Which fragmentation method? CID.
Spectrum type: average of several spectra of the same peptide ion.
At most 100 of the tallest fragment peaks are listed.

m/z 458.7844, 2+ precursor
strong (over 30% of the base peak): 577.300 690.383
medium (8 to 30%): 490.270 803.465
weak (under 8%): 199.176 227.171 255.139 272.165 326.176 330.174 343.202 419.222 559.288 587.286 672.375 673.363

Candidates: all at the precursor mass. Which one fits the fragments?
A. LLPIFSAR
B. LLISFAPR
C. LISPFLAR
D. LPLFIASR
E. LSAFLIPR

Choice B, LLISFAPR. The matched b and y ions number 3 for A, 7 for B, 3 for C, 1 for D and 3 for E.

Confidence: near certain, 99%
What each peak is:
199.176 a2
227.171 b2
255.139 y2-NH3
272.165 y2
326.176 y3-NH3
343.202 y3
419.222 ISFA internal
490.270 y4
559.288 y5-H2O
577.300 y5
672.375 y6-H2O
690.383 y6
803.465 y7